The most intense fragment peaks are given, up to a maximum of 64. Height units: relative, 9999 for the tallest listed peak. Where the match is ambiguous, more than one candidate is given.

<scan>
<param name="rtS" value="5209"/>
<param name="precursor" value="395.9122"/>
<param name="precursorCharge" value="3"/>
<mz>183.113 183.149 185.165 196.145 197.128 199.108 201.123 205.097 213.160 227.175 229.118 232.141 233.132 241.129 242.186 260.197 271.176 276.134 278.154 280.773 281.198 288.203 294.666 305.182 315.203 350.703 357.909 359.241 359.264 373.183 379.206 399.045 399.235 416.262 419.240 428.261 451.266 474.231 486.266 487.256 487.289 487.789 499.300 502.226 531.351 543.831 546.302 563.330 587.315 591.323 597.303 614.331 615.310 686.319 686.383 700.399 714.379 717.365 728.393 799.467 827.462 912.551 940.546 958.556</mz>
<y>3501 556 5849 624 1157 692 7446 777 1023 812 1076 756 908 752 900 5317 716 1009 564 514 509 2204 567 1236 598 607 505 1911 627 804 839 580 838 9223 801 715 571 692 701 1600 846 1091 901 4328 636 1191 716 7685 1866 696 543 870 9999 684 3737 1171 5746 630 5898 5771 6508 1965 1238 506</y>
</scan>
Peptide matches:
* VLTRDEIVLK - probable, 95%
Modifications: none
Monoisotopic mass: 1184.7129 Da
Intensity explained: 34%
Backbone bonds with an ion: 5 of 9
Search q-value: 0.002
Protein match: D-glycero-beta-D-manno-heptose 1-phosphate adenylyltransferase (CT0209, Q8KFW1)
Protein positions: 5-14
Organism: Chlorobaculum tepidum
Measured neutral mass: 1184.715 Da
Stretches of unproven order: T3-E6, L9-K10
Annotated peaks:
m/z 185.165: a2
m/z 213.160: b2
m/z 242.186: y2-H2O
m/z 260.197: y2
m/z 359.264: y3
m/z 373.183: int(TRD)
m/z 486.266: int(LTRD)
m/z 487.289: y8^2+
m/z 502.226: int(TRDE)
m/z 543.831: y9^2+
m/z 686.383: a6
m/z 714.379: b6
m/z 799.467: a7
m/z 827.462: b7

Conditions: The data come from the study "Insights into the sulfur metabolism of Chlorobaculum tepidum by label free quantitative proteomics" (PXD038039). Species sampled: Chlorobaculum tepidum TLS. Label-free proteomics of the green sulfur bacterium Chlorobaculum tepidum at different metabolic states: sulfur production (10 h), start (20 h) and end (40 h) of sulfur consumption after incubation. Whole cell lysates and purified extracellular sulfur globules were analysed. The proteins were cleaved with trypsin. Precursor fragmentation: HCD.